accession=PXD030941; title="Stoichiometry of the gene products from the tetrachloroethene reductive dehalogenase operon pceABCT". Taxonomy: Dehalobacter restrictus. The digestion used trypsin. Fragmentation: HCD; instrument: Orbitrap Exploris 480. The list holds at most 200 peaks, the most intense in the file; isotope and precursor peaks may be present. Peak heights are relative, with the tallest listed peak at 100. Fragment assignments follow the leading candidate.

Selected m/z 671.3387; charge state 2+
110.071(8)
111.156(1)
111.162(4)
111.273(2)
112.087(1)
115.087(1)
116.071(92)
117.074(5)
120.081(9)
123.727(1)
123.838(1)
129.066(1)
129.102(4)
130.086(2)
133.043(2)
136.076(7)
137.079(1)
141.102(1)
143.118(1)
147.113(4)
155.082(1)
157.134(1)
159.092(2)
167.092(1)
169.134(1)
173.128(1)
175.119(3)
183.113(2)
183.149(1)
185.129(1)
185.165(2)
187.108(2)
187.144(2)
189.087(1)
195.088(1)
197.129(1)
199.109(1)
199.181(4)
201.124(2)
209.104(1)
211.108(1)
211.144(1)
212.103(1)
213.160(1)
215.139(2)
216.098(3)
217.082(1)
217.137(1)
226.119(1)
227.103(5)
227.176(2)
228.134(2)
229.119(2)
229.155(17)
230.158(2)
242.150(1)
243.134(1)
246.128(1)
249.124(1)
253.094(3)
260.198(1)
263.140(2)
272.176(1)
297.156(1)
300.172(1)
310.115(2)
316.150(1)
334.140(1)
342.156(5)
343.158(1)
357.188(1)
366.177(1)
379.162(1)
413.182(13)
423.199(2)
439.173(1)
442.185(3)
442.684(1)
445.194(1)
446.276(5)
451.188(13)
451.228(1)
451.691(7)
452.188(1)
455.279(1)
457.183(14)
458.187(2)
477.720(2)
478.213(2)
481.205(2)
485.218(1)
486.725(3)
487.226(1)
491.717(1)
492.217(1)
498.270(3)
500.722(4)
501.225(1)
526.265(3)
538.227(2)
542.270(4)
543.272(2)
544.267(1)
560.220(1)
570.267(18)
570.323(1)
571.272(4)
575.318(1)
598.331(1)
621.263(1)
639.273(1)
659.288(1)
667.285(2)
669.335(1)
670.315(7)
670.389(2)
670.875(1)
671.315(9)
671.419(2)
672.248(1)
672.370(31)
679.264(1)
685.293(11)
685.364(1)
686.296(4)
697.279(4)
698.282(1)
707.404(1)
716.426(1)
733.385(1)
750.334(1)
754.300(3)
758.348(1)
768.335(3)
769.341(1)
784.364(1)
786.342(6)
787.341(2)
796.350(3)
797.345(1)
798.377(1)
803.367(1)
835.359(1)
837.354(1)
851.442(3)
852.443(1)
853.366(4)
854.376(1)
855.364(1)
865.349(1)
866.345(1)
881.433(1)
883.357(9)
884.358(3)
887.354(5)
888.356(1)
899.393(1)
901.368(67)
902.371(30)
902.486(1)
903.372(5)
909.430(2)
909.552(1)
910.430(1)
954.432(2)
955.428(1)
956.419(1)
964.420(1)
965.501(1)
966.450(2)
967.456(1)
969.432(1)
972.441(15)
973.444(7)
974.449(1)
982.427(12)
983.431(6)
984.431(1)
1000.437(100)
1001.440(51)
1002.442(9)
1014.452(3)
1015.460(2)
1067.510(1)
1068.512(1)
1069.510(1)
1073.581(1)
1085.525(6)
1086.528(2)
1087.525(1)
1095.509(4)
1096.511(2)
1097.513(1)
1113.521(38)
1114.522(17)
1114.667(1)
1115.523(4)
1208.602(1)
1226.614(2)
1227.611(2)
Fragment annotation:
ion	m/z
y1 +P	116.071
y2 +I	229.155
b3 +FGH	342.156
b4 +D	457.183
b5 +I	570.267
b6 +D	685.293
b7 +T	786.342
b8 +D	901.368
b8++	451.188
b9 +V	1000.437
b9++	500.722
b10 +I	1113.521
b11 +I	1226.614
y2-H2O	211.144
b4-H2O	439.173
b6-H2O	667.285
b7-H2O	768.335
b8-H2O	883.357
b8-H2O++	442.185
b9-H2O	982.427
b9-H2O++	491.717
b10-H2O	1095.509
b11-H2O	1208.602
a5	542.270
a7	758.348
a9	972.441
a10	1085.525
internal GH-CO	167.092
internal VI-CO	185.165
internal DT-CO	189.087
internal GH	195.088
internal II-CO	199.181
internal DI-CO	201.124
internal VI	213.160
internal DT	217.082
internal II	227.176
internal DI	229.119
internal HD	253.094
internal GHD	310.115
internal TDV	316.150
internal HDI	366.177
internal GHDI	423.199
internal DIDT	445.194
internal HDID	481.205
imm(H)	110.071
imm(F)	120.081
y1 iso1	117.074
y2 iso1	230.158
b3 iso1	343.158
b8-H2O++ iso1	442.684
b8++ iso1	451.691
b8++ iso2	452.188
b4 iso1	458.187
b9-H2O++ iso1	492.217
b9++ iso1	501.225
a5 iso1	543.272
b5 iso1	571.272
b6 iso1	686.296
b7-H2O iso1	769.341
b7 iso1	787.341
b8-H2O iso1	884.358
b8 iso1	902.371
b8 iso2	903.372
a9 iso1	973.444
a9 iso2	974.449
b9-H2O iso1	983.431
b9-H2O iso2	984.431
b9 iso1	1001.440
b9 iso2	1002.442
a10 iso1	1086.528
a10 iso2	1087.525
b10-H2O iso1	1096.511
b10-H2O iso2	1097.513
b10 iso1	1114.522
b10 iso2	1115.523
b11 iso1	1227.611
Best match: FGHDIDTDVIIP
How sure: 0.99
Modified residues: none
Calculated mass: 1340.6612 Da
Error: +1.2 ppm
Intensity explained: 73%
Species: Dehalobacter restrictus
Observed mass: 1340.663 Da
Peptide ends: one end was not made by the enzyme